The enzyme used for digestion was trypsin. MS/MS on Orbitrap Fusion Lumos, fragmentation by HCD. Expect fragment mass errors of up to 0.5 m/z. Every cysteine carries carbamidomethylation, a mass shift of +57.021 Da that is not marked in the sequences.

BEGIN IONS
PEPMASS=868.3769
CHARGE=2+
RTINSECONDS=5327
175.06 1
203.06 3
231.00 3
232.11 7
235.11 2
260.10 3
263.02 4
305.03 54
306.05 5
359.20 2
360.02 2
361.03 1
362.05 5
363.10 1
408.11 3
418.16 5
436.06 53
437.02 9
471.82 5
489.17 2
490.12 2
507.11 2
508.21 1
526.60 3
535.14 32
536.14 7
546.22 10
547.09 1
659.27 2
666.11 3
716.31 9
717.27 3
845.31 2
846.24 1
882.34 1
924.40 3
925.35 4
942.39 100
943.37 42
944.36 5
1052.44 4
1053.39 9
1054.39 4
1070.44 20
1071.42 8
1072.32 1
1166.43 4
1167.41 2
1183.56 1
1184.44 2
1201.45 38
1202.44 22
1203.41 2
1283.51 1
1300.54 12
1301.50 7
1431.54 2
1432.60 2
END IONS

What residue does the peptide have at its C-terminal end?
Arginine (R).

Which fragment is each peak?
y1	175.06
y2	232.11
y5	489.17
y6	546.22
y7	659.27
y8	716.31
y9	845.31
y10	942.39
y10^2	471.82
y11	1070.44
y12	1201.45
y13	1300.54
y14	1431.54
b2	305.03
b3	436.06
b4	535.14
b5	666.11
y10-H2O	924.40
y10-NH3	925.35
y11-H2O	1052.44
y11-NH3	1053.39
a3	408.11
a4	507.11
b3 iso1	437.02
b4 iso1	536.14
y6 iso1	547.09
y8 iso1	717.27
y9 iso1	846.24
y10 iso1	943.37
y11-NH3 iso1	1054.39
y11 iso1	1071.42
y12 iso1	1202.44
y14 iso1	1432.60

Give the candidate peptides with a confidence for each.
(+42.01)-MMMVMQPEGLGAGEGR
Certainty: high, 90%

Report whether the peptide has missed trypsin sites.
No missed cleavages.

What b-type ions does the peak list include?
b2, b3, b4 and b5.